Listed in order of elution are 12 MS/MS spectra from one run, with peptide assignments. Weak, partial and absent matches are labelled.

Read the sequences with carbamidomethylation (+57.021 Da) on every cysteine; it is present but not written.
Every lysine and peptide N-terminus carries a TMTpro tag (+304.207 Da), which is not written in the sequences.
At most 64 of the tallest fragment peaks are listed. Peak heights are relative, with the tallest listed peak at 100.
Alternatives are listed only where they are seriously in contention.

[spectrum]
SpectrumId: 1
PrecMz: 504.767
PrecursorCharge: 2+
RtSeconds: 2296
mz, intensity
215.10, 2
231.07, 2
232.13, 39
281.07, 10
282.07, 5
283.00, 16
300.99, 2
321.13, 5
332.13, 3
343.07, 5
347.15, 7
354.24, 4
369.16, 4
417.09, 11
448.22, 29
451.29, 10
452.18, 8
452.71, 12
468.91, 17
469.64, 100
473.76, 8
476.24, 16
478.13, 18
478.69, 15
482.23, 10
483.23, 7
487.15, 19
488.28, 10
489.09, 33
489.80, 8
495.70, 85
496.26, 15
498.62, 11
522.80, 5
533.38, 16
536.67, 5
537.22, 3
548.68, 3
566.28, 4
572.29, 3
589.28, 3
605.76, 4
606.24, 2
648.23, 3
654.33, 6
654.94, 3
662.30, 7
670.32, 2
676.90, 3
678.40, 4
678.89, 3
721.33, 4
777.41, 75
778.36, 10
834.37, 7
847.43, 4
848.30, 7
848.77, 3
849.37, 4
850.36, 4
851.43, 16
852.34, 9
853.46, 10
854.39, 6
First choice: no reliable match

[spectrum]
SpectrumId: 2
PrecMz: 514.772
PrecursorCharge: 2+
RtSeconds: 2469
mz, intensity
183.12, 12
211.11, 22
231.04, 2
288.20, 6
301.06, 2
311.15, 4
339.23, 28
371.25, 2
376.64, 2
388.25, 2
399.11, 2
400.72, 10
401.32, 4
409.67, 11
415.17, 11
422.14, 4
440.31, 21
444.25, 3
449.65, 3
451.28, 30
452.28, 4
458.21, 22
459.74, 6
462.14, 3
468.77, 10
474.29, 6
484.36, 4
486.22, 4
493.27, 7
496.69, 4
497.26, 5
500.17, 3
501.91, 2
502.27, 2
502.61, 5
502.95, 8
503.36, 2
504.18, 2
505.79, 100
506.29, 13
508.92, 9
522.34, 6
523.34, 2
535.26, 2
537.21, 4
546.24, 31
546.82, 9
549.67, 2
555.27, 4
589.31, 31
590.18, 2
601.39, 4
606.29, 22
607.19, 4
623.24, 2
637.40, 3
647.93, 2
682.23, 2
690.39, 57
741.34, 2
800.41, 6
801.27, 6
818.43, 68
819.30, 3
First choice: unidentified

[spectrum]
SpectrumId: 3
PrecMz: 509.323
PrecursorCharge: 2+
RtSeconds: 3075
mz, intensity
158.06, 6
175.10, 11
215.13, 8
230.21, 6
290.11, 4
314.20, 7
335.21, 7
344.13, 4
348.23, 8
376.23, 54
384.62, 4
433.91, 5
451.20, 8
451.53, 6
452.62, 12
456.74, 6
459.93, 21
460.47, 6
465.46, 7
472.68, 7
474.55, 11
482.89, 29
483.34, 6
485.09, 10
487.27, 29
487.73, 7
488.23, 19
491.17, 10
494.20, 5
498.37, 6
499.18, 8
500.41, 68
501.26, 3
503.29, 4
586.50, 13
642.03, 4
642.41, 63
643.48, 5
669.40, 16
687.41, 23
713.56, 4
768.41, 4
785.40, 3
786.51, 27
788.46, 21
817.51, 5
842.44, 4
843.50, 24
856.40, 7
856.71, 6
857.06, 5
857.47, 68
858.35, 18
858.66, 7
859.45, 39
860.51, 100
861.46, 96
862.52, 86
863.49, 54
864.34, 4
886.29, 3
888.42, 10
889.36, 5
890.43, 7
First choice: APITVGR (confidence 70%)
Ion assignments: prec-H2O++ (500.41), y6 (642.41), b1 (376.23), b5 (786.51), b6 (843.50), b4 (687.41), b4-H2O (669.40), b3 (586.50), y1 (175.10), y2-NH3 (215.13), a1 (348.23), y3-NH3 (314.20), y1-NH3 (158.06), y6 isotope (643.48), b5-H2O (768.41)

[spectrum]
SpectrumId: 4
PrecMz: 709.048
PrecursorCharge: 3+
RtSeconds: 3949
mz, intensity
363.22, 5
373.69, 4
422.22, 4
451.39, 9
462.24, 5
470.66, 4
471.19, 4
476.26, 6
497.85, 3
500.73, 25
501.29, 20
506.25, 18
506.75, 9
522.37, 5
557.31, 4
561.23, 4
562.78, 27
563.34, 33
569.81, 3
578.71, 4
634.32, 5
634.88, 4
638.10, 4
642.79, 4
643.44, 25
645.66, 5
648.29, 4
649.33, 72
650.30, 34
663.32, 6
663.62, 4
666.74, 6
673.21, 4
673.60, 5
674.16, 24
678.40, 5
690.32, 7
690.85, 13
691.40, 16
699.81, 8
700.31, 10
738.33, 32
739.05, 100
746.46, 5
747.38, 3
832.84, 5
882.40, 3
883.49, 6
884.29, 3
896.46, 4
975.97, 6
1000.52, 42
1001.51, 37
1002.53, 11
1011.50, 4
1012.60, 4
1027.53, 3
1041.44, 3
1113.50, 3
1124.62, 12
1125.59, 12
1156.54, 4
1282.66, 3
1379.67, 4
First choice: SEQPPPALPQDVVDATR with an M+1 precursor (confidence 90%)
Calculated monoisotopic mass: 2123.1183 Da; Bonds covered: 6 of 16
Ion assignments: b3 (649.33), y9 (1000.52), b3 isotope (650.30), y14++ (738.33), b8++ (562.78), y9++ (500.73), y6-NH3 (643.44), b7++ (506.25), b8 (1124.62), b4 (746.46), y4 (462.24), y10++ (557.31), b7 (1011.50), y5 (561.23), y10 (1113.50), b4 isotope (747.38)

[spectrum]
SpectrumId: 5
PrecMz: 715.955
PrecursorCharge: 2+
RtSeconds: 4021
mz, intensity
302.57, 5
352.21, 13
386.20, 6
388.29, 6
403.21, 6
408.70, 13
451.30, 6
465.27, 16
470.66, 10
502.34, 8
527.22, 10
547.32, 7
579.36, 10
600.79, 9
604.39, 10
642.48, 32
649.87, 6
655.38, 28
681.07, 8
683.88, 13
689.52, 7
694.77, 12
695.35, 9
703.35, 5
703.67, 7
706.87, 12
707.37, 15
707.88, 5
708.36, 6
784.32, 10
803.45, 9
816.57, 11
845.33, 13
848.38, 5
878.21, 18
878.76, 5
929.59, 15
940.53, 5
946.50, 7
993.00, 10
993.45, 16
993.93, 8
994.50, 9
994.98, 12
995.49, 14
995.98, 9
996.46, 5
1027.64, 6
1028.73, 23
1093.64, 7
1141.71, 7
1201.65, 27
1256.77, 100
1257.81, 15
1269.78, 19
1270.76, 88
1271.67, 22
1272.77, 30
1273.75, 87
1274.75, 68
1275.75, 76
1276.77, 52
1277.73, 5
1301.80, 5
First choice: unassigned

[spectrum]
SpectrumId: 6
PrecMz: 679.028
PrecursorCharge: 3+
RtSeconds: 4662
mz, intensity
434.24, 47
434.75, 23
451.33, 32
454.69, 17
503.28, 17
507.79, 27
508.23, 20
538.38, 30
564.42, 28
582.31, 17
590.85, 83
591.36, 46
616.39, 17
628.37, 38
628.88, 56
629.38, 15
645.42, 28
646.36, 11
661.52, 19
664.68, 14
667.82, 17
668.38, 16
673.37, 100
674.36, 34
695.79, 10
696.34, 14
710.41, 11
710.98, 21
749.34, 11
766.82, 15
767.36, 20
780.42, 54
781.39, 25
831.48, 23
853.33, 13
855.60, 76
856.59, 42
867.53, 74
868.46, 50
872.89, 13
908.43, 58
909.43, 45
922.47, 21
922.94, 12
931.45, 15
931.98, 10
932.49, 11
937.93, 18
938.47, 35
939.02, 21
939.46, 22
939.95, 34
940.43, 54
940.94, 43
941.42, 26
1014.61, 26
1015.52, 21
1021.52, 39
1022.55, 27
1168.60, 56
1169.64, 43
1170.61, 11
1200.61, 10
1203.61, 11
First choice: unidentified

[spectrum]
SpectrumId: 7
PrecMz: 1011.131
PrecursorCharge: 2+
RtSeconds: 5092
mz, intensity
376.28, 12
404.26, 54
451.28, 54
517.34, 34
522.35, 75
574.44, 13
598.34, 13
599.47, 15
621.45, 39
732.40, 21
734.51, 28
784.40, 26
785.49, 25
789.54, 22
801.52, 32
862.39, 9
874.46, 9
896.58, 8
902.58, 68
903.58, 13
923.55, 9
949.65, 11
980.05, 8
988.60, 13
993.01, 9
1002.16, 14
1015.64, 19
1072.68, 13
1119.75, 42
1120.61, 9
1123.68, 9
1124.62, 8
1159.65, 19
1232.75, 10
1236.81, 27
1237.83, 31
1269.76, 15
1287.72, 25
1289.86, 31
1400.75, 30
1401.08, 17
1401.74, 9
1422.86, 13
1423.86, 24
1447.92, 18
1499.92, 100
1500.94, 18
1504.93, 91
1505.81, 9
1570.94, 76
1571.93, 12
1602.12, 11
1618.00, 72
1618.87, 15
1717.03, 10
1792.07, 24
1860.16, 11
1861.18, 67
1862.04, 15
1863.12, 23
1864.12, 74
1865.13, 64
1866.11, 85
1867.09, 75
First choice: VHRLLTARPRLTAGR (confidence 40%)
Ion assignments: b10 (1504.93), y14 (1618.00), y4 or b1 (404.26), y5 (517.34), y14 isotope (1618.87), prec-H2O++ (1002.16), a1 (376.28), b10 isotope (1505.81), b5 (923.55)

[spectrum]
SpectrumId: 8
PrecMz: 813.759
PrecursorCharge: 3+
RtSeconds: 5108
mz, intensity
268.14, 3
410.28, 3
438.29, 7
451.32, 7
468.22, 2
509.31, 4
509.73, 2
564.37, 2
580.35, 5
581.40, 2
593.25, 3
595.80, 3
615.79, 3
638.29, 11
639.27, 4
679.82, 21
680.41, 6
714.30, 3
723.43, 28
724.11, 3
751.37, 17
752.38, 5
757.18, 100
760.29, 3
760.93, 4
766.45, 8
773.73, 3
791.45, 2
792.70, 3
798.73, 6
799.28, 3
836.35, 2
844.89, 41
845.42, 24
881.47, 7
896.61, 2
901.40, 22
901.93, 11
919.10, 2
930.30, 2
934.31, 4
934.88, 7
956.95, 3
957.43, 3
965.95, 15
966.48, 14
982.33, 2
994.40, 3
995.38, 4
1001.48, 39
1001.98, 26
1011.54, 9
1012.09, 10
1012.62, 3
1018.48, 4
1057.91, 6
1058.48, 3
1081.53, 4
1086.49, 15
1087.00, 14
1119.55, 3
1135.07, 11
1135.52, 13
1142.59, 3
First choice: no confident match

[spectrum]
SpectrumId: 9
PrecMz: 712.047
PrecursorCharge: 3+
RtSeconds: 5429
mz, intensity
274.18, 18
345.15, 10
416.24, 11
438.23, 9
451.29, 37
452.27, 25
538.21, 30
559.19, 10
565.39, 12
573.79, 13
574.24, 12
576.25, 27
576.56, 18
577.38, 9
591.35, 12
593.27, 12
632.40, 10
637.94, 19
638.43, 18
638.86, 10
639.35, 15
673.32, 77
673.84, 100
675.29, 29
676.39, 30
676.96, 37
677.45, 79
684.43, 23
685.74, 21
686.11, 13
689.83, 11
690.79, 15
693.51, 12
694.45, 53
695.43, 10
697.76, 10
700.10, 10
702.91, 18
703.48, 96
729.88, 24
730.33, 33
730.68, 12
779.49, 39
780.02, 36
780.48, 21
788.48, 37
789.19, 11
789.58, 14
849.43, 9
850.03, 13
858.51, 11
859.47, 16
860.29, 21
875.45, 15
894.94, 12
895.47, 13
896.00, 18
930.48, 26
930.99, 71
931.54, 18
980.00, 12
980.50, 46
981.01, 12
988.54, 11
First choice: unknown

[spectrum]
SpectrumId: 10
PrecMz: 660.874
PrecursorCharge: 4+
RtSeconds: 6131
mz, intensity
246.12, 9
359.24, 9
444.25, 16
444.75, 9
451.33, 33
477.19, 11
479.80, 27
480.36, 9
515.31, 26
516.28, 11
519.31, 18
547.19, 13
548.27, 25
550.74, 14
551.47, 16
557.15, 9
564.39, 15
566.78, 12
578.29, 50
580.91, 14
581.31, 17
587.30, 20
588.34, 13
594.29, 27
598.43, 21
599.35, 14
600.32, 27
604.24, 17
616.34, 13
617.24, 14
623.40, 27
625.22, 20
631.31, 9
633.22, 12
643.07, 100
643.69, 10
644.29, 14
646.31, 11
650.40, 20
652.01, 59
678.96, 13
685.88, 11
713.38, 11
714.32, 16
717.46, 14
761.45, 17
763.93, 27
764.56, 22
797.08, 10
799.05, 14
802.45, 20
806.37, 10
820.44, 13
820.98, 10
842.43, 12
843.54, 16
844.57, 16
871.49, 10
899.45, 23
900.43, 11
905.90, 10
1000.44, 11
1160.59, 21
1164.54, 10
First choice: ELVALGAAAQAAGVLTGEDPAAIAR with an M+1 precursor (confidence 90%)
Calculated monoisotopic mass: 2638.4615 Da; Bonds covered: 13 of 24
Ion assignments: b14++ (763.93), y9 (899.45), y6 (598.43), a2 (519.31), b13++ (714.32), b4 (717.46), b2 (547.19), b15++ (820.44), y8 (842.43), b3 (646.31), y9 isotope (900.43), y10 (1000.44), y7 (713.38), b12++ (685.88), y2 (246.12), y3 (359.24)

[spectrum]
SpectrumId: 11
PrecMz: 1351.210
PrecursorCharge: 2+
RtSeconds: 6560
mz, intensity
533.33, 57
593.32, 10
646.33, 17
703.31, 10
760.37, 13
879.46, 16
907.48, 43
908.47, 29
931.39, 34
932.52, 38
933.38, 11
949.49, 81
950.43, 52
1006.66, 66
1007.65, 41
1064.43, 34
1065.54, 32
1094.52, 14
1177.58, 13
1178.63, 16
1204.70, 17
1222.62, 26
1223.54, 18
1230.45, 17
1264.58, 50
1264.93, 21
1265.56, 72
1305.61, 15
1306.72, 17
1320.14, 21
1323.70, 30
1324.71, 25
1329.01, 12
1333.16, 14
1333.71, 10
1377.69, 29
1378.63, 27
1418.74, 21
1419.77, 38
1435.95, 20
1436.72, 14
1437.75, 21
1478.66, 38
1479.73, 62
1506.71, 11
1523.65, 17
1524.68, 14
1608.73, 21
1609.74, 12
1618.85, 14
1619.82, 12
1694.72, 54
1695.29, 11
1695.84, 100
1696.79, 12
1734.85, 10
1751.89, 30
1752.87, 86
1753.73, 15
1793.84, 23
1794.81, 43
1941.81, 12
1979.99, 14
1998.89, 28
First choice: none found

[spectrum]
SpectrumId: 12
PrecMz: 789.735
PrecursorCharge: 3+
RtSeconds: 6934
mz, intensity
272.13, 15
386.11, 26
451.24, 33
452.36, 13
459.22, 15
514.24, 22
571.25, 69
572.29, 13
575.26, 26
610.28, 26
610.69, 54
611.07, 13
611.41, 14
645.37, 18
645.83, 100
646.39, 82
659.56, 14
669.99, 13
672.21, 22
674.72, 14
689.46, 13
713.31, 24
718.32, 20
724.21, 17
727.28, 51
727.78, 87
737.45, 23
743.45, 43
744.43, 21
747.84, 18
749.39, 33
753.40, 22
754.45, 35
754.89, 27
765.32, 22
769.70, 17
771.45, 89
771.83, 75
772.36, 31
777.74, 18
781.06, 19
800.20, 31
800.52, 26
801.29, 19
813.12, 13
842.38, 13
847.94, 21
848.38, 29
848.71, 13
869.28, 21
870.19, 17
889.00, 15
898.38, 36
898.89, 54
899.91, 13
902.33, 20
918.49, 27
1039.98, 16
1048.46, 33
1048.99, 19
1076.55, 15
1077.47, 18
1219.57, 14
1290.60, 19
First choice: no confident match

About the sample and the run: The sample was obtained from Streptomyces formicae. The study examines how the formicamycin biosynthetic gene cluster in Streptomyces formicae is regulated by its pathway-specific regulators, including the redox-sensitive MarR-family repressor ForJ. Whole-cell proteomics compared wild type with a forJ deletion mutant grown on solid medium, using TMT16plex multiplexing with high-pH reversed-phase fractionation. Experimental condition: material: whole-cell biomass; medium: SFM agar; time: 5 days growth. Cleavage enzyme: trypsin. Acquisition details: instrument Orbitrap Eclipse, fragmentation CID. The fragment scans are low resolution (about ±0.5 m/z).